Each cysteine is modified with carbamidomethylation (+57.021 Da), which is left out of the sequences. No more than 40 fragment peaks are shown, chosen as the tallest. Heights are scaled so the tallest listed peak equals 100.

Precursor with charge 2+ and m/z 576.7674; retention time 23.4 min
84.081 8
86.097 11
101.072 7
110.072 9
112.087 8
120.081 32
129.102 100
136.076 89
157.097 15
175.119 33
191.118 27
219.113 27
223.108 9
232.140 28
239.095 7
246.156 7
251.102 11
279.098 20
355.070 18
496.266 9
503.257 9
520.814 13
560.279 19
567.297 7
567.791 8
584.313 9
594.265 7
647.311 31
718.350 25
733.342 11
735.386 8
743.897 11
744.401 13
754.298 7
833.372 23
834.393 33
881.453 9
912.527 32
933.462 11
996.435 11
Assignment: GVYDASGGVDGR, very strong
Formula: C47H73N15O19; Calculated mass: 1151.5207 Da; Precursor error: -0.4 ppm; Protein: Transaldolase (tal, Q0RH18); Position in protein: 94-105; Protein's organism: Frankia alni
Ions assigned: y1 = 175.119, y2 = 232.140, y5 = 503.257, y6 = 560.279, y7 = 647.311, y8 = 718.350, y9 = 833.372, y10 = 996.435, b2 = 157.097, a2 = 129.102, internal YD-CO = 251.102, internal YD = 279.098, R-NH3 immonium = 112.087, Y immonium = 136.076

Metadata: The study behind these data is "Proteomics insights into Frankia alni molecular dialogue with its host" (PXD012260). The sample material stems from Frankia alni ACN14a. The sample: strain: ACN14a. The digestion used trypsin. Mass spectrometer: Q Exactive.